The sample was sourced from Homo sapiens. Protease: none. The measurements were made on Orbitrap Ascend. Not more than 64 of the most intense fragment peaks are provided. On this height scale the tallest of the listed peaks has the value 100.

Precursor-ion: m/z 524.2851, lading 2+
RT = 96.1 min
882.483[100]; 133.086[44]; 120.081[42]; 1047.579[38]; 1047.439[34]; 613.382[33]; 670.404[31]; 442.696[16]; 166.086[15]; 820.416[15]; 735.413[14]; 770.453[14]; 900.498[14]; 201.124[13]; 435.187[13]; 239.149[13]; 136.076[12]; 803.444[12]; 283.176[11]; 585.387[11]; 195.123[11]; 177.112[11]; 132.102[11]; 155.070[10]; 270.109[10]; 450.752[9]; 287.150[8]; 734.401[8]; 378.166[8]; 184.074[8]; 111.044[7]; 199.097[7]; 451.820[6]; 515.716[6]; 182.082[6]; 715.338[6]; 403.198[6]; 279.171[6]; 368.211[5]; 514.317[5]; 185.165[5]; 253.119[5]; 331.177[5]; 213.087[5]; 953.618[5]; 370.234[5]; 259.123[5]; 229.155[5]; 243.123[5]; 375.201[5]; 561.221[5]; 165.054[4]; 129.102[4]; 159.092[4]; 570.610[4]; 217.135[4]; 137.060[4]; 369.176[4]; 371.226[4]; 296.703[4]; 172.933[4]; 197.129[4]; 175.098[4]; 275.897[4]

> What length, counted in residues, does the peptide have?
9 residues in total.

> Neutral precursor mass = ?
Multiplying (m/z − 1.00728) by 2 gives a neutral mass of 1046.556 Da.

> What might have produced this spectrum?
FPRLVGPDF 99%

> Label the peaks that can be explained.
166.09 is y1, 378.17 is y3, 435.19 is y4, 803.44 is y7, 900.50 is y8, 450.75 is y8++, 514.32 is b4, 613.38 is b5, 670.40 is b6, 882.48 is b8, 217.14 is a2, 585.39 is a5, 270.11 is int. GPD, 369.18 is int. VGPD, 120.08 is immonium F

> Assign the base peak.
The peak at m/z 882.483 belongs to b8, i.e. the first 8 residues (FPRLVGPD), charge 1+.

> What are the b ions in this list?
b4, b5, b6 and b8.

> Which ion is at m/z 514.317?
At m/z 514.317 the ion is b4, which denotes the first 4 residues (FPRL), charge 1+.